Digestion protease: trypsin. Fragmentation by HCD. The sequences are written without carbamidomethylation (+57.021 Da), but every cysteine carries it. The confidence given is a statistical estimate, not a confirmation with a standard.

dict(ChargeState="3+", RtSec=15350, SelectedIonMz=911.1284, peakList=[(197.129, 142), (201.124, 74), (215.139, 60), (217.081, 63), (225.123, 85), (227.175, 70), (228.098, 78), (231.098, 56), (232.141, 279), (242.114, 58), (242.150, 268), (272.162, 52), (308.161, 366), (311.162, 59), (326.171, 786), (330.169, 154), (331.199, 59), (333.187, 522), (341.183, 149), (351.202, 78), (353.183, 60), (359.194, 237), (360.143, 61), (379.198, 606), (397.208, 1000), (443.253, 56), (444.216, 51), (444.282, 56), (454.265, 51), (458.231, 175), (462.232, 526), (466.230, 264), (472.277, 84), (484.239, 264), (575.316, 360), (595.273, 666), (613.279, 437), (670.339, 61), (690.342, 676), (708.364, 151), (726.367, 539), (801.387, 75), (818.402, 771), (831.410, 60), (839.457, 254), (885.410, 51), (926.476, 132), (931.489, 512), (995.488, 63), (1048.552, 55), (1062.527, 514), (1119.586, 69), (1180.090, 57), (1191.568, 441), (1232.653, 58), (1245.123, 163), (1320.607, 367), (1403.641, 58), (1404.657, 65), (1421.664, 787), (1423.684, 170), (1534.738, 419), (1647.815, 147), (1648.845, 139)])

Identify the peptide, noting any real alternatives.
[Gln->pyro-Glu]-QITASELLSSAIITEEMLQDLETGR 0.99

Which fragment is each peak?
197.129 a2, 201.124 internal LS, 215.139 internal IT, 217.081 internal SE, 225.123 b2, 227.175 internal LL, 231.098 internal TE, 232.141 y2, 242.150 internal LQ, 272.162 internal SAI, 308.161 b3-18, 326.171 b3, 330.169 internal SEL, 333.187 y3, 359.194 internal LSSA, 360.143 internal TEE, 379.198 b4-18, 397.208 b4, 443.253 internal SELL, 444.216 y4-18, 462.232 y4, 466.230 b5-18, 484.239 b5, 575.316 y5, 595.273 b6-18, 613.279 b6, 690.342 y6, 708.364 b7-18, 726.367 b7, 801.387 y7-17, 818.402 y7, 839.457 b8, 926.476 b9, 931.489 y8, 1062.527 y9, 1191.568 y10, 1245.123 y23-18^2, 1320.607 y11, 1403.641 y12-18, 1421.664 y12, 1534.738 y13, 1647.815 y14

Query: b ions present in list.
b2, b3, b4, b5, b6, b7, b8 and b9.